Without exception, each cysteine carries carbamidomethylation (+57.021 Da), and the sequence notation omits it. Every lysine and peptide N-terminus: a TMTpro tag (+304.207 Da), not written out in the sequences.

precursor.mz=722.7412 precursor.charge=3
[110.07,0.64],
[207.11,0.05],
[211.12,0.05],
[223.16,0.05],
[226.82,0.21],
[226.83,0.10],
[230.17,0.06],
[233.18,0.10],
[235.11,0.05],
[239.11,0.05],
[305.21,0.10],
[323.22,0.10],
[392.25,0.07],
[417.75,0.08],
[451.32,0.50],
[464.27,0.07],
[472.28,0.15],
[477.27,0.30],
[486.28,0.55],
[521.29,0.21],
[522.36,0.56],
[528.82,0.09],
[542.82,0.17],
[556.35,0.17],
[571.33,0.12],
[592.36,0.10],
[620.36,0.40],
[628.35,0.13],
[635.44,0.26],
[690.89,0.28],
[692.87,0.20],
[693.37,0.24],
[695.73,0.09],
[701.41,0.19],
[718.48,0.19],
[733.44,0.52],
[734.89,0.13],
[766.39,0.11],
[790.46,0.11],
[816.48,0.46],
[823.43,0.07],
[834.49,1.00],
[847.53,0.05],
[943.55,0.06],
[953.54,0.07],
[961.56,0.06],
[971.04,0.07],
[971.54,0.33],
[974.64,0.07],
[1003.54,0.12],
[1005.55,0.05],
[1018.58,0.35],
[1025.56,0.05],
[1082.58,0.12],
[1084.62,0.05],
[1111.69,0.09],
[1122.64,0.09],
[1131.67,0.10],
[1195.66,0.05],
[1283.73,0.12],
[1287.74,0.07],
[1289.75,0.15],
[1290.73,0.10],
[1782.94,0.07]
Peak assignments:
m/z 451.32: y1 +K
m/z 522.36: y2 +A
m/z 635.44: y3 +L
m/z 1025.56: y6 +NEM(ox)
m/z 1082.58: y7 +G
m/z 1195.66: y8 +I
m/z 392.25: b1 +S
m/z 521.29: b2 +E
m/z 620.36: b3 +V
m/z 733.44: b4 +L
m/z 834.49: b5 +T
m/z 971.54: b6 +H
m/z 486.28: b6^2
m/z 542.82: b7^2 +I
m/z 571.33: b8^2 +G
m/z 628.35: b9^2 +N
m/z 692.87: b10^2 +E
m/z 766.39: b11^2 +M(ox)
m/z 718.48: y4-CH4SO
m/z 847.53: y5-CH4SO
m/z 961.56: y6-CH4SO
m/z 1018.58: y7-CH4SO
m/z 1131.67: y8-CH4SO
m/z 816.48: b5-H2O
m/z 953.54: b6-H2O
m/z 477.27: b6-H2O^2
m/z 592.36: a3
m/z 943.55: a6
m/z 701.41: p-CH4SO^3
m/z 211.12: int. TH-CO
m/z 239.11: int. TH
m/z 110.07: Imm-H
m/z 305.21: cleaved tag
m/z 693.37: b10^2 13C
Best match: SEVLTHIGNEM(ox)LAK
Est. probability: 99%
Mods: oxidation on M11 | Chemical formula: C82[13C]14H162N20[15N]4O29S | Error: +0.3 ppm | Share of listed intensity explained: 74% | Backbone bonds with an ion: 13 of 13 | Measured neutral mass: 2165.202 Da | Order not fixed by the main ion series: none

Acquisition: The peptides come from proteins digested with trypsin. Instrument for these spectra: Orbitrap Fusion Lumos.